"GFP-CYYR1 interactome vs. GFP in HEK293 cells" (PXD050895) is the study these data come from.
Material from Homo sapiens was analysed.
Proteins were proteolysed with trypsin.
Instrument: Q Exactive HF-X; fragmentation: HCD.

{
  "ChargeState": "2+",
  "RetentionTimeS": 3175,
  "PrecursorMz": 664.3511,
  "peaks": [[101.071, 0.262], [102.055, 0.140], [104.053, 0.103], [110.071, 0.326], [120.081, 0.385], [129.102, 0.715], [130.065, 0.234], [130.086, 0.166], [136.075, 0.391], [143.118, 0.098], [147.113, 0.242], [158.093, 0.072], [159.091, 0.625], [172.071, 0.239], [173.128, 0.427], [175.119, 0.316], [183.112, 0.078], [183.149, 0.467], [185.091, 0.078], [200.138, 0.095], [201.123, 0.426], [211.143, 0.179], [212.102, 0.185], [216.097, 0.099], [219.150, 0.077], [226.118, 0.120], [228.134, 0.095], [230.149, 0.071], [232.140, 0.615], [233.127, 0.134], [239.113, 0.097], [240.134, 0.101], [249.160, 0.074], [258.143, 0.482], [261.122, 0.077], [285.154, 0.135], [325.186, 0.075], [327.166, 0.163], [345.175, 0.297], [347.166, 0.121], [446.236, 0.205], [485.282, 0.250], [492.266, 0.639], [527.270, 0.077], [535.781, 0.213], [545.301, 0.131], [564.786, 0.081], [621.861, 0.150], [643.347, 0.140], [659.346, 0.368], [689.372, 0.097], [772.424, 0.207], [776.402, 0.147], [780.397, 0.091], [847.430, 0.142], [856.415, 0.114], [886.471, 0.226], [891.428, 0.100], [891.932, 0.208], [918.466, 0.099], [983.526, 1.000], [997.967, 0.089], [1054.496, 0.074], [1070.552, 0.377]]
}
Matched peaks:
y1 +R	175.119
y2 +G	232.140
y3 +D	347.166
y4 +V	446.236
y5 +V	545.301
y6 +N	659.346
y7 +L	772.424
y8 +N	886.471
y9 +P	983.526
y9(2+)	492.266
y10 +S	1070.552
y10(2+)	535.781
b3 +SGI	258.143
b4 +S	345.175
y1-NH3	158.093
y10-NH3(2+)	527.270
b3-H2O	240.134
b4-H2O	327.166
a3	230.149
int(PNL)	325.186
Assignment: SGISPNLNVVDGR
ID confidence: almost certain
Not ruled out: none
Molecular formula: C55H94N18O20
Theoretical neutral mass: 1326.6892 Da
Error: -1.2 ppm
Share of listed intensity explained: 40%
Bond coverage: 10 of 12
From protein: Spindle assembly abnormal protein 6 homolog (SASS6, Q6UVJ0)
Protein positions: 507-519
Protein's organism: Homo sapiens